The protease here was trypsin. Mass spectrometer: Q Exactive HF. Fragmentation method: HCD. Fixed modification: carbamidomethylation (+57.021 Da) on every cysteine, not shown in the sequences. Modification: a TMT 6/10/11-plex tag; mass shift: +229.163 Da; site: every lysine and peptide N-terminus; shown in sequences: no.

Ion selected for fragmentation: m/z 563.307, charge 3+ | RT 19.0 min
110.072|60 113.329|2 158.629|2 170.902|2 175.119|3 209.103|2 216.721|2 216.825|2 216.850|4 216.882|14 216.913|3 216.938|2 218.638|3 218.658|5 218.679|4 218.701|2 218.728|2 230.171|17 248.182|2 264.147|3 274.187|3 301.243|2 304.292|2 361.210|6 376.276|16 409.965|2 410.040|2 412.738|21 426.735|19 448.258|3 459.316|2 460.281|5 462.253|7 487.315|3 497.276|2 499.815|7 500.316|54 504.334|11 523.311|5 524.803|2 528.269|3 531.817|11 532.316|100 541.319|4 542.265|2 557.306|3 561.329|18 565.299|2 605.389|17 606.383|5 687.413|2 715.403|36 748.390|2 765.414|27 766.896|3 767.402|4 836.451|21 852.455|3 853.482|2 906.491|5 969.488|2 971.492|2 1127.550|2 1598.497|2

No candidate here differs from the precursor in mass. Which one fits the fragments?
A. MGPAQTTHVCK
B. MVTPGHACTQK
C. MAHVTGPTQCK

B, i.e. MVTPGHACTQK.

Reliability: confident
Annotated peaks:
110.072	Imm-H
209.103	internal HA
230.171	tag ion
361.210	b1+
376.276	y1+
426.735	b6++
460.281	b2+
462.253	b7++
487.315	y2-NH3+
504.334	y2+
542.265	b8++
557.306	parent-H2O+++
561.329	b3+
605.389	y3+
715.403	b5+
748.390	y4-NH3+
765.414	y4+
836.451	y5+
852.455	b6+